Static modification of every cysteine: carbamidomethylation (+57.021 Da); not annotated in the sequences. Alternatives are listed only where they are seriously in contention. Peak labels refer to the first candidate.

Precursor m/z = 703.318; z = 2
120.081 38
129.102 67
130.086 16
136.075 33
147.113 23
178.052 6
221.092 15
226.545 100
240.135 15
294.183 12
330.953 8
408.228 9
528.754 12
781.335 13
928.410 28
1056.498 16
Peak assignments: 120.081 [F immonium]; 129.102 [y1-18]; 130.086 [y1-17]; 136.075 [Y immonium]; 147.113 [y1]; 221.092 [b2]; 294.183 [y2]; 408.228 [y3]; 528.754 [y8^2+]; 781.335 [y6]; 928.410 [y7]; 1056.498 [y8]
Suggested sequence: YGEKFEDENFK 0.99
Modified residues: none
Formula: C64H88N14O22
Backbone bonds with an ion: 7 of 10
Measured neutral mass: 1404.621 Da
Cleavage: one end was not made by the enzyme
Residues the ladder does not order: Y1-G2, E6-E8

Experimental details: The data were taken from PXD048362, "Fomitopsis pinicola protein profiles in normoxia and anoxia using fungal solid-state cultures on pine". Source organism: Fomitopsis pinicola. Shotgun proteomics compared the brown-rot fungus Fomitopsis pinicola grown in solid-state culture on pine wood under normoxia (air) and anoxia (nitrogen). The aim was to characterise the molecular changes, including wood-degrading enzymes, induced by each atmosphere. Protein digestion was performed with trypsin. Instrument used: Orbitrap Exploris 480.